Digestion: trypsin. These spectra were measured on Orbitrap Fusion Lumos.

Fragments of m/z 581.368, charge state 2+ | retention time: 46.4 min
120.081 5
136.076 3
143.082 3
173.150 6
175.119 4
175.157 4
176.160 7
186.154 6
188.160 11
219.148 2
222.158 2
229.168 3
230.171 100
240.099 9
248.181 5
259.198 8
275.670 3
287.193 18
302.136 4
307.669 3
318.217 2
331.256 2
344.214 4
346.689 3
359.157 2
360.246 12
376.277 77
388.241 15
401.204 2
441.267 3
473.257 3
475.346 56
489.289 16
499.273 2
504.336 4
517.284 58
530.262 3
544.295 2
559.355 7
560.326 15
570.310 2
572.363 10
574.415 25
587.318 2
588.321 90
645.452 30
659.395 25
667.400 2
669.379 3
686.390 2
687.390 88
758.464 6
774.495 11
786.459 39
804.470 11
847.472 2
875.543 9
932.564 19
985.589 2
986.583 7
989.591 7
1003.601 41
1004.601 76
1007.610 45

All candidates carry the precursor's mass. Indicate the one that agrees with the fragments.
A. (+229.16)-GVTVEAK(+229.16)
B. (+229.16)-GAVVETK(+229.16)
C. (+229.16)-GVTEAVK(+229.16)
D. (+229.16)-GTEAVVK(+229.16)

Answer: D

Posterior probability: 99%
Annotated peaks: y1 (376.277), y2 (475.346), y3 (574.415), y4 (645.452), y5 (774.495), y6 (875.543), b1 (287.193), b2 (388.241), b3 (517.284), b4 (588.321), b5 (687.390), b6 (786.459), b3-H2O (499.273), b4-H2O (570.310), b5-H2O (669.379), a1 (259.198), a2 (360.246), a3 (489.289), a4 (560.326), a5 (659.395), a6 (758.464), precursor-H2O(2+) (572.363), TEA internal (302.136), TEAV internal (401.204), whole tag (230.171)